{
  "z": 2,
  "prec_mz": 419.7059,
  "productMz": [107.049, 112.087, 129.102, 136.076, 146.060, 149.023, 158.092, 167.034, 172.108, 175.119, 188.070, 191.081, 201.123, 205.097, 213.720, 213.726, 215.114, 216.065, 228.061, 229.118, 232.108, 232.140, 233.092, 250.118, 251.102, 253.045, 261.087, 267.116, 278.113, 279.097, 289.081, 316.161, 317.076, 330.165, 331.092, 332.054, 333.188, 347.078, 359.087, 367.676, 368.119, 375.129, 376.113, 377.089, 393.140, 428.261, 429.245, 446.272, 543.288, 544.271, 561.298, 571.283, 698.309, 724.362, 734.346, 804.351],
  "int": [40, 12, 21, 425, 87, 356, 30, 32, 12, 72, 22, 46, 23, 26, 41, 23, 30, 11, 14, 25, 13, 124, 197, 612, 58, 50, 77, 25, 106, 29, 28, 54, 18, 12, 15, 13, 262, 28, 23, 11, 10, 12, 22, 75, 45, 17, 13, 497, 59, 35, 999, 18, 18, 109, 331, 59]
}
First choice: NYDLTGR
Estimated probability: 99%
Modifications: none; Theoretical neutral mass: 837.3981 Da; Precursor error: -1.0 ppm; Cleavages seen: 6 of 6; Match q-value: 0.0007; Organism: Synechocystis sp.
Explained peaks: 112.087: immonium R-NH3; 136.076: immonium Y; 158.092: y1-NH3; 175.119: y1; 201.123: internal DL-CO; 215.114: y2-NH3; 229.118: internal DL; 232.140: y2; 250.118: a2; 251.102: internal YD-CO; 261.087: b2-NH3; 278.113: b2; 279.097: internal YD; 316.161: y3-NH3; 330.165: internal DLT; 333.188: y3; 375.129: b3-H2O; 376.113: b3-NH3; 393.140: b3; 428.261: y4-H2O; 429.245: y4-NH3; 446.272: y4; 543.288: y5-H2O; 544.271: y5-NH3; 561.298: y5; 724.362: y6

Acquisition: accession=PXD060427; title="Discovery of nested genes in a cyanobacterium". In terms of species, the sample is from Synechocystis sp. PCC 6803. The sample: strain: PCC 6803 wild type; material: cells; genotype: wild type carrying rhamnose-inducible FLAG-tagged protein plasmid; medium: CD medium, high-density cultivation; time: 24 h after rhamnose induction; extract: anti-FLAG co-immunoprecipitation eluate. Proteolytic enzyme: trypsin. Source instrument: Q Exactive HF. Where isotope peaks gave a fragment's charge, it was converted to its singly charged m/z.